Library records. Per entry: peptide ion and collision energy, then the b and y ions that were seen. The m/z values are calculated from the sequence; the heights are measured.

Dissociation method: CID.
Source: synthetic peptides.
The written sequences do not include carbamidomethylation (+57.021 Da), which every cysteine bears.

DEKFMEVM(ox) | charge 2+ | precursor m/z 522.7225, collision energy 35
> 879.392:999 b7
> 780.323:753 b6
> 651.281:698 b5
> 800.368:547 y6
> 265.122:534 y2
> 672.273:424 y5
> 166.053:356 y1
> 394.164:287 y3
> 245.077:192 b2
> 525.205:150 y4
> 373.172:137 b3
> 390.665:55 b6^2
> 440.199:55 b7^2
> 260.624:41 b4^2
> 326.144:41 b5^2
> 929.411:14 y7

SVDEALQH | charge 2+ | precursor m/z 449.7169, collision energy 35
> 712.326:999 y6
> 187.108:300 b2
> 397.219:300 y3
> 597.299:120 y5
> 468.257:110 y4
> 156.077:100 y1
> 302.135:100 b3
> 431.177:100 b4
> 356.667:60 y6^2
> 615.298:50 b6
> 743.357:50 b7
> 284.135:40 y2
> 406.201:40 y7^2
> 502.214:40 b5
> 234.632:10 y4^2

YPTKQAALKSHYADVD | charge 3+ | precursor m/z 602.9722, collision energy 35
> 787.902:999 b14^2
> 837.436:482 b15^2
> 730.388:276 b13^2
> 773.897:172 y14^2
> 694.870:138 b12^2
> 613.338:86 b11^2
> 822.423:86 y15^2
> 233.113:69 y2
> 760.399:69 b7
> 806.332:52 y7
> 873.483:52 b8
> 437.245:34 b8^2
> 501.293:34 b9^2
> 582.241:34 y5
> 723.373:34 y13^2
> 261.123:17 b2
> 490.266:17 b4
> 544.809:17 b10^2
> 689.362:17 b6
> 934.427:17 y8

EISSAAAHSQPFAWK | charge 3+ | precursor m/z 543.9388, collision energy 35
> 694.341:999 y13^2
> 571.791:829 y10^2
> 607.309:729 y11^2
> 650.825:539 y12^2
> 648.350:330 y5
> 324.679:120 y5^2
> 500.754:100 y8^2
> 649.312:90 b13^2
> 863.441:80 y7
> 427.704:40 b9^2
> 243.134:30 b2
> 491.733:10 b10^2
> 536.272:10 y9^2
> 551.298:10 y4
> 750.883:10 y14^2
> 776.409:10 y6

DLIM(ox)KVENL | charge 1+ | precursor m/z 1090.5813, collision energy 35
> 716.401:999 b6
> 845.444:829 b7
> 959.487:739 b8
> 975.554:300 y8
> 749.386:280 y6
> 617.333:220 b5
> 489.238:160 b4
> 602.351:160 y5
> 862.470:100 y7
> 342.202:70 b3
> 375.187:30 y3

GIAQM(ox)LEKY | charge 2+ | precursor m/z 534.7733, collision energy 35
> 759.371:999 b7
> 887.466:759 b8
> 310.176:569 y2
> 449.721:430 y7^2
> 444.236:360 b8^2
> 898.434:340 y7
> 182.081:240 y1
> 517.244:220 b5
> 630.328:140 b6
> 827.397:140 y6
> 439.219:120 y3
> 699.338:110 y5
> 552.303:80 y4
> 171.113:60 b2
> 242.150:60 b3
> 370.208:50 b4
> 414.202:40 y6^2
> 506.263:20 y8^2

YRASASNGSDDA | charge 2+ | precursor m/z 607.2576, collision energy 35
> 562.734:999 b11^2
> 549.278:260 b5
> 505.220:200 b10^2
> 578.205:150 y6
> 894.406:150 b9
> 750.353:130 b7
> 807.374:120 b8
> 636.310:110 b6
> 665.237:100 y7
> 1009.433:100 b10
> 478.241:90 b4
> 407.141:70 y4
> 464.162:70 y5
> 320.109:60 y3
> 736.274:50 y8
> 205.082:30 y2
> 391.209:30 b3
> 823.306:30 y9
> 447.707:20 b9^2

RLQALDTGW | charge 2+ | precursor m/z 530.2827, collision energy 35
> 855.468:999 b8
> 205.097:779 y1
> 582.372:599 b5
> 478.193:500 y4
> 798.447:370 b7
> 262.119:300 y2
> 697.399:250 b6
> 428.238:230 b8^2
> 398.251:200 b3
> 363.166:150 y3
> 469.288:130 b4
> 662.314:130 y6
> 591.277:90 y5
> 270.192:60 b2
> 399.727:50 b7^2
> 790.373:40 y7
> 235.148:20 b4^2
> 903.457:10 y8

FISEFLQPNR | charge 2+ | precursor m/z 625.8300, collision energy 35
> 386.215:999 y3
> 990.500:639 y8
> 514.273:539 y4
> 865.445:490 b7
> 737.387:260 b6
> 774.426:200 y6
> 387.716:140 y6^2
> 261.160:130 b2
> 495.754:110 y8^2
> 903.468:80 y7
> 477.234:70 b4
> 348.192:30 b3
> 552.296:20 y9^2
> 1076.541:20 b9

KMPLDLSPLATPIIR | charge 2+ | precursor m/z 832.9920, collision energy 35
> 880.561:999 y8
> 703.424:739 y13^2
> 967.594:539 y9
> 768.945:460 y14^2
> 1080.678:340 y10
> 1405.841:320 y13
> 785.423:190 b7
> 498.340:160 y4
> 1195.704:160 y11
> 585.307:120 b5
> 599.388:120 y5
> 882.475:110 b8
> 670.425:90 y6
> 698.391:90 b6
> 1167.644:60 b11
> 1066.597:50 b10
> 783.509:40 y7
> 1308.789:40 y12
> 1490.865:30 b14
> 1536.882:30 y14
> 470.280:20 b4
> 654.898:20 y12^2
> 995.559:20 b9
> 260.143:10 b2
> 440.784:10 y8^2
> 598.356:10 y11^2

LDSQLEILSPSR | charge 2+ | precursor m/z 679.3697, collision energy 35
> 446.236:999 y4
> 912.504:589 b8
> 359.204:320 y3
> 559.320:310 y5
> 799.420:250 b7
> 801.446:220 y7
> 999.536:180 b9
> 672.404:170 y6
> 914.531:120 y8
> 557.293:100 b5
> 444.209:40 b4
> 565.314:40 y10^2
> 1129.621:30 y10
> 686.336:20 b6
> 229.118:10 b2
> 1042.589:10 y9

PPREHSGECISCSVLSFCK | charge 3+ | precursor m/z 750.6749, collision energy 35
> 1087.491:999 y9
> 855.390:701 b15^2
> 582.267:654 b10^2
> 480.257:511 b4
> 525.725:476 b9^2
> 541.244:476 y4
> 654.328:440 y5
> 898.906:428 b16^2
> 798.848:416 b14^2
> 840.428:404 y7
> 625.783:392 b11^2
> 1000.459:369 y8
> 617.315:345 b5
> 972.441:285 b17^2
> 1052.456:285 b18^2
> 704.347:274 b6
> 890.411:274 b8
> 705.798:250 b12^2
> 1076.982:226 y18^2
> 454.212:202 y3
> 1200.575:166 y10
> 445.709:155 b8^2
> 307.143:143 y2
> 680.807:143 y11^2
> 600.791:119 y10^2
> 885.884:107 y15^2
> 1360.606:95 y11
> 1050.442:83 b9
> 381.188:71 b7^2
> 544.249:71 y9^2
> 351.214:59 b3
> 352.677:59 b6^2
> 1163.526:59 b10
> 309.161:48 b5^2
> 500.733:48 y8^2
> 761.369:48 b7
> 817.355:48 y14^2
> 950.405:48 y16^2
> 1028.456:48 y17^2
> 271.126:36 y4^2
> 420.718:36 y7^2
> 773.839:36 y13^2
> 227.610:24 y3^2
> 377.202:24 y6^2
> 745.328:24 y12^2
> 1250.558:24 b11
> 1546.670:24 y13
> 240.632:12 b4^2

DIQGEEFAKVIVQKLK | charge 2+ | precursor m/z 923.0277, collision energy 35
> 849.975:999 b15^2
> 865.514:695 y15^2
> 1173.772:634 y10
> 827.571:536 y7
> 728.503:500 y6
> 1230.636:487 b11
> 1117.552:451 b10
> 744.943:426 y13^2
> 890.389:426 b8
> 955.666:402 y8
> 1026.703:402 y9
> 1302.814:390 y11
> 808.972:353 y14^2
> 1329.705:353 b12
> 615.419:341 y5
> 1488.878:268 y13
> 1457.763:219 b13
> 819.352:183 b7
> 388.292:171 y3
> 516.350:171 y4
> 672.284:158 b6
> 651.911:122 y11^2
> 729.385:122 b13^2
> 1585.858:110 b14
> 1018.484:85 b9
> 543.241:73 b5
> 559.280:73 b10^2
> 1431.857:73 y12
> 357.177:61 b3
> 716.432:61 y12^2
> 793.433:61 b14^2
> 414.198:49 b4
> 665.356:49 b12^2
> 509.746:37 b9^2
> 513.855:24 y9^2
> 587.390:24 y10^2
> 1698.943:24 b15
> 1616.937:12 y14